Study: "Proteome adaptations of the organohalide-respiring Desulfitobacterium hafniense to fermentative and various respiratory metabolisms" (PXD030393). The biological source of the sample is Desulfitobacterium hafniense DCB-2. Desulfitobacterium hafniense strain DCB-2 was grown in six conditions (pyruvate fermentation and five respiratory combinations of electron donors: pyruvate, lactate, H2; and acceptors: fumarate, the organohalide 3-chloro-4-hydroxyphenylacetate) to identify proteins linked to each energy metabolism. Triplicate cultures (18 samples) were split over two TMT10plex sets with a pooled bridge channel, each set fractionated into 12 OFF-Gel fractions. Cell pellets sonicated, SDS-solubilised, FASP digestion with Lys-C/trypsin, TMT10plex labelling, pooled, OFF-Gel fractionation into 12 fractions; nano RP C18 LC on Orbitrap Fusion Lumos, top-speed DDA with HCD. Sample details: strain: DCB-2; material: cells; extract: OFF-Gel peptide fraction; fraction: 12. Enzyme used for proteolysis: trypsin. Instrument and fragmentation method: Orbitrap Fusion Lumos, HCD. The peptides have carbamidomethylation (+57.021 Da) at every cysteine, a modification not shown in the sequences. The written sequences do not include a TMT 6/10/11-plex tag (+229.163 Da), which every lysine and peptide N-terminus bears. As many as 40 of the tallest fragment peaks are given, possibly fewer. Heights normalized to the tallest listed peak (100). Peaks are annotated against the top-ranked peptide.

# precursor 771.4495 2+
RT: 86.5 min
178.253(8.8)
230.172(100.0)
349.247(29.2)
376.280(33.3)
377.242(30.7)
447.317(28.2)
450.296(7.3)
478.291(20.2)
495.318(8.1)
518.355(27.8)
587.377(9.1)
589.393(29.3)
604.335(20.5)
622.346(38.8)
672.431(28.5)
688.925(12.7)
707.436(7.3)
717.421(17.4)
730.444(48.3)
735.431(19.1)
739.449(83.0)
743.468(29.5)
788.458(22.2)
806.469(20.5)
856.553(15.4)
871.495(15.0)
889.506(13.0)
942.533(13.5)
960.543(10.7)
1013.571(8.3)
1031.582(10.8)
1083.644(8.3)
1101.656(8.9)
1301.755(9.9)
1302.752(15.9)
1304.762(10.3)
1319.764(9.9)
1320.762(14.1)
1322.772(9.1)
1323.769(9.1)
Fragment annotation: 230.17 is intact tag; 349.25 is a1; 376.28 is y1; 377.24 is b1; 447.32 is y2; 450.30 is a2; 478.29 is b2; 518.36 is y3; 589.39 is y4
Sequence: FTQLAM[Dioxidation]AAAK
Chance of being right: 0.85
Alternatives: none
Monoisotopic mass: 1540.8689 Da
Error: +10.1 ppm
Share of listed intensity explained: 35%
Backbone bonds with an ion: 6 of 9
Protein: 3-oxoacyl-[acyl-carrier-protein] synthase 2 (Dhaf_3814, B8FRS0)
Protein positions: 74-83
Protein's organism: Desulfitobacterium hafniense
Observed mass: 1540.884 Da
Order not fixed by the main ion series: Q3-M6